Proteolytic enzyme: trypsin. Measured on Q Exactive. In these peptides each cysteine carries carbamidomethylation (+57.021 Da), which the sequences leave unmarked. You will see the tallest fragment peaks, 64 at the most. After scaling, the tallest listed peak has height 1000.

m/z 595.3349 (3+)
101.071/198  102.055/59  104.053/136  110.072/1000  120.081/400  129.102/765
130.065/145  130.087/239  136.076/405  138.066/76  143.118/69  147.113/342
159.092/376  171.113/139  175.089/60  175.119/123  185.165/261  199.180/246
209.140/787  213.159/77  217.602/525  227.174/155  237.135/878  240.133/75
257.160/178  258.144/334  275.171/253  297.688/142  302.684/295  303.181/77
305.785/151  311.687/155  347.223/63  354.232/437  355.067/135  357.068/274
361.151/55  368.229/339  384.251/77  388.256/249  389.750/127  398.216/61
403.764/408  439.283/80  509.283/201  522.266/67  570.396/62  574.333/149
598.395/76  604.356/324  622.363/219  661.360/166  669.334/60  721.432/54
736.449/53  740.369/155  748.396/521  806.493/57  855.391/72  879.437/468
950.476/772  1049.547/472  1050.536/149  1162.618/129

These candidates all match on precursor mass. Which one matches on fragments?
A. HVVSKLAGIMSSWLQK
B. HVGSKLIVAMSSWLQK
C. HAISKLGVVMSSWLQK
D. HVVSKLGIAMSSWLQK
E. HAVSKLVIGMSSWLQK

B: HVGSKLIVAMSSWLQK.

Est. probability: 99%
Explained peaks: {"Q immonium": 101.071, "M immonium": 104.053, "H immonium": 110.072, "y1-H2O": 129.102, "y1-NH3": 130.087, "VA-CO internal": 143.118, "y1": 147.113, "W immonium": 159.092, "VA internal": 171.113, "IV-CO internal": 185.165, "LI-CO internal": 199.180, "a2": 209.140, "IV internal": 213.159, "LI internal": 227.174, "b2": 237.135, "y2-H2O": 257.160, "y2-NH3": 258.144, "y2": 275.171, "b6-H2O++": 302.684, "b6++": 311.687, "SSW internal": 361.151, "b7++": 368.229, "y3": 388.256, "b5": 509.283, "y4": 574.333, "b6-H2O": 604.356, "b6": 622.363, "y5": 661.360, "y6": 748.396, "y7": 879.437, "y8": 950.476, "y9": 1049.547, "y10": 1162.618}